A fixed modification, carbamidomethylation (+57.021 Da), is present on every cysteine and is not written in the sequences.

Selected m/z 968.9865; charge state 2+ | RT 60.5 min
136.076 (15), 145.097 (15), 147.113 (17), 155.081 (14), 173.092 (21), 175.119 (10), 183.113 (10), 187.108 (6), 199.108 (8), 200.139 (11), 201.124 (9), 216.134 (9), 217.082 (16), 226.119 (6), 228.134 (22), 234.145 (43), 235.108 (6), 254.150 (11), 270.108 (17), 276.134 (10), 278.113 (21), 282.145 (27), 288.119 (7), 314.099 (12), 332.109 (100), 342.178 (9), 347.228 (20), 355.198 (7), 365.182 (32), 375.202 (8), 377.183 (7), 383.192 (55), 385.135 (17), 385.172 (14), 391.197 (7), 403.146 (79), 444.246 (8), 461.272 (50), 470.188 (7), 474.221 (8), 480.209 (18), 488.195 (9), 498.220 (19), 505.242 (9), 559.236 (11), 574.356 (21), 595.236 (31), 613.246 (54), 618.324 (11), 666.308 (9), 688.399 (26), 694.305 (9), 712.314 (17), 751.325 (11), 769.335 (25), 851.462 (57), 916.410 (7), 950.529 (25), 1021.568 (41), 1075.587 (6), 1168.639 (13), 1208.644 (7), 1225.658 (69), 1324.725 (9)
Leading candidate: (pyro)-QVATDDVGFAVYNINLSK (prob. 0.99)
Elemental formula: C87H133N21O29
Calculated mass: 1935.9578 Da
Bond coverage: 15 of 17
Protein: 2',3'-cyclic-nucleotide 2'-phosphodiesterase/3'-nucleotidase (cpdB, B6ELP1)
Organism: Aliivibrio salmonicida
Residues the ladder does not order: Q1-A3
Annotation:
136.076 15 Y immonium
145.097 15 AT-CO internal
147.113 17 y1
155.081 14 AT-H2O internal
173.092 21 AT internal
175.119 10 unassigned
183.113 10 a2
187.108 6 unassigned
199.108 8 unassigned
200.139 11 NI-CO internal
201.124 9 LS internal
216.134 9 y2-H2O
217.082 16 TD internal
226.119 6 unassigned
228.134 22 NI internal
234.145 43 y2
235.108 6 unassigned
254.150 11 a3
270.108 17 ATD-H2O internal
276.134 10 GFA internal
278.113 21 YN internal
282.145 27 b3
288.119 7 ATD internal
314.099 12 TDD-H2O internal
332.109 100 TDD internal
342.178 9 NIN internal
347.228 20 y3
355.198 7 a4
365.182 32 b4-H2O
375.202 8 VGFA internal
377.183 7 VYN internal
383.192 55 b4
385.135 17 unassigned
385.172 14 unassigned
391.197 7 YNI internal
403.146 79 ATDD internal
444.246 8 y4-NH3
461.272 50 y4
470.188 7 unassigned
474.221 8 unassigned
480.209 18 b5-H2O
488.195 9 unassigned
498.220 19 b5
505.242 9 YNIN internal
559.236 11 unassigned
574.356 21 y5
595.236 31 b6-H2O
613.246 54 b6
618.324 11 unassigned
666.308 9 unassigned
688.399 26 y6
694.305 9 b7-H2O
712.314 17 b7
751.325 11 b8-H2O
769.335 25 b8
851.462 57 y7
916.410 7 b9
950.529 25 y8
1021.568 41 y9
1075.587 6 unassigned
1168.639 13 y10
1208.644 7 unassigned
1225.658 69 y11
1324.725 9 y12

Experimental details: Sample from Aliivibrio salmonicida LFI1238. The enzyme used for digestion was trypsin. The spectra come from Q Exactive, and fragmentation was by HCD.